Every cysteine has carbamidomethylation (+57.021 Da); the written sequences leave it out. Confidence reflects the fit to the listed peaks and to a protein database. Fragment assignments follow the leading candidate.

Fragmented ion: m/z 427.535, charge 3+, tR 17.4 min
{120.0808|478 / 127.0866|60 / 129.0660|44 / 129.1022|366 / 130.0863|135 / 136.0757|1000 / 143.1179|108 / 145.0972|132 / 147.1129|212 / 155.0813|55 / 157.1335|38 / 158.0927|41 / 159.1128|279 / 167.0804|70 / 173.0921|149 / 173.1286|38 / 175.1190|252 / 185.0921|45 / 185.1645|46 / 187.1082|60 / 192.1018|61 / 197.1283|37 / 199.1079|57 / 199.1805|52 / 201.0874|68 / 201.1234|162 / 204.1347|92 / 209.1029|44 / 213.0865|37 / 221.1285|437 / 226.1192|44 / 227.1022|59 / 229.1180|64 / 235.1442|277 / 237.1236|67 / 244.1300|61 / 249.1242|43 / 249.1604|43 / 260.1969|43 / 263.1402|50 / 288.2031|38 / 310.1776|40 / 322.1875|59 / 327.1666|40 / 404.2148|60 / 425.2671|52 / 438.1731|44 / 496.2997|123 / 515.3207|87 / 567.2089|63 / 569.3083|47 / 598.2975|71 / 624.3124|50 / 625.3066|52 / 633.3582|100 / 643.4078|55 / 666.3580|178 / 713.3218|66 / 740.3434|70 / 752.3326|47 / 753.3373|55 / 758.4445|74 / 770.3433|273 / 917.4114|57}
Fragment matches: y1 +K = 147.1129, y2 +G = 204.1347, y4 +AE = 404.2148, y6 +GH = 598.2975, y7 +N(deam) = 713.3218, y8 +G = 770.3433, y9 +F = 917.4114, b2 +VY = 263.1402, y1-H2O = 129.1022, y1-NH3 = 130.0863, y2-NH3 = 187.1082, y8-H2O = 752.3326, a2 = 235.1442, immonium F = 120.0808, immonium Y = 136.0757
Best candidate: VYTFGN(deam)GHAEGK
Reliability: almost certain
Modified residues: deamidation on N6
Chemical formula: C57H81N15O19
Intensity explained: 45%
Bond coverage: 8 of 11
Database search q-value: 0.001
Order taken from the database: V1-Y2, G7-H8, A9-E10

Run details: Digestion enzyme: trypsin. Measured on Q Exactive HF (HCD).